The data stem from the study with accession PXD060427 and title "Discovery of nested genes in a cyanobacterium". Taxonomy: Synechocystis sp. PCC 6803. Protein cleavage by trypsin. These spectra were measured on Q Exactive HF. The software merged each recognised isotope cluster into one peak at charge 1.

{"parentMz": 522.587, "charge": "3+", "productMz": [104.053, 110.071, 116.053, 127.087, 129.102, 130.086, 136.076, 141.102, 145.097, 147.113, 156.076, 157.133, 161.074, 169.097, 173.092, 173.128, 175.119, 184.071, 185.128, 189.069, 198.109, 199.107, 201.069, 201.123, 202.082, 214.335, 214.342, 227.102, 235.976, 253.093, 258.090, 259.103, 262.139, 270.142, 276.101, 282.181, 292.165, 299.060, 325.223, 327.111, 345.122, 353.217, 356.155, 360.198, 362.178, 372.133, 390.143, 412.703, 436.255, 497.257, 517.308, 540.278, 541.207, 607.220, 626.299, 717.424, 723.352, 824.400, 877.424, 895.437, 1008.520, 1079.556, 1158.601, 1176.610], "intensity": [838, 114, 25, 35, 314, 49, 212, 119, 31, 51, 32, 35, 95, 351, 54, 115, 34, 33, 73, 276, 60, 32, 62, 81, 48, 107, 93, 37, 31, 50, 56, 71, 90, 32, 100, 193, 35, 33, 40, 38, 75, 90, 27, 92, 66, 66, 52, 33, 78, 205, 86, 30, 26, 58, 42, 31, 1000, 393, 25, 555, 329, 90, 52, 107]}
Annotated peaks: 104.053 immonium M, 110.071 immonium H, 141.102 internal-PA-CO, 145.097 internal-AT-CO, 157.133 internal-AL-CO, 161.074 a2+, 169.097 internal-PA, 173.092 internal-AT, 175.119 y1+, 184.071 internal-SN-H2O, 185.128 internal-AL, 189.069 b2+, 199.107 internal-TP, 202.082 internal-SN, 227.102 internal-PE, 258.090 b3-H2O+, 259.103 internal-GSN, 270.142 internal-ATP, 276.101 b3+, 282.181 internal-PAL, 353.217 internal-PALA, 356.155 internal-GSNP, 360.198 y3+, 362.178 y6++, 372.133 b4-H2O+, 390.143 b4+, 412.703 y7++, 497.257 y4+, 540.278 y10++, 541.207 b6-NH3+, 626.299 y5+, 723.352 y6+, 824.400 y7+, 877.424 y8-H2O+, 895.437 y8+, 1008.520 y9+, 1079.556 y10+, 1158.601 y11-H2O+, 1176.610 y11+
Proposed sequence: MGSNPALATPEHGQR
Confidence: 99%
Formula: C64H104N22O22S
Calculated monoisotopic mass: 1564.7416 Da
Matched intensity: 76%
Protein: Sll0596 protein (sll0596, Q55852)
Protein's organism: Synechocystis sp.
Measured neutral mass: 1564.739 Da